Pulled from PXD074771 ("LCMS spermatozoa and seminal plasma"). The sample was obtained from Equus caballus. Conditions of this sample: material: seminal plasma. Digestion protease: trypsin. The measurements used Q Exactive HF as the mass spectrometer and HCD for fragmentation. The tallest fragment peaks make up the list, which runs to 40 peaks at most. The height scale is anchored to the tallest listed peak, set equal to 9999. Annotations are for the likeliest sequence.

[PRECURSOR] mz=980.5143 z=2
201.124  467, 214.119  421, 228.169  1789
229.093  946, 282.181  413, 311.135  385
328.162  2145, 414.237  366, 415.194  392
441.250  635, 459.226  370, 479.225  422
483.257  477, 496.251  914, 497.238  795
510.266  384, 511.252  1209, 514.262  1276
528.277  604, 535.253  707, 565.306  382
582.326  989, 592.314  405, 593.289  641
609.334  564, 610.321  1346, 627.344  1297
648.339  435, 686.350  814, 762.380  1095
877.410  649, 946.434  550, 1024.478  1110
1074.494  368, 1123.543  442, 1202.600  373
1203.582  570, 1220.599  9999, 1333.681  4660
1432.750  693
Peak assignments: y4 (535.25) | y5 (648.34) | y6 (762.38) | y7 (877.41) | y8 (1024.48) | y9 (1123.54) | y10 (1220.60) | y11 (1333.68) | y12 (1432.75) | b2 (201.12) | b4 (414.24) | b5 (528.28) | b6 (627.34) | y10-H2O (1202.60) | y10-NH3 (1203.58) | b3-H2O (282.18) | b5-H2O (510.27) | b5-NH3 (511.25) | b6-H2O (609.33) | b6-NH3 (610.32) | int(VN) (214.12) | int(NN) (229.09) | int(VNN) (328.16) | int(SVNN) (415.19) | int(PVFD) (459.23) | int(PVFDNL) (686.35)
Assignment: ISVNNVLPVFDNLMEQK
Probability correct: 99%
Mods: none; Elemental formula: C87H142N22O27S; Matched intensity: 76%; Bonds covered: 11 of 16; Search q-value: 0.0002; Source protein: Cathepsin D (CTSD, A0A9L0TJA6); Location: 208-224; Protein's organism: Equus caballus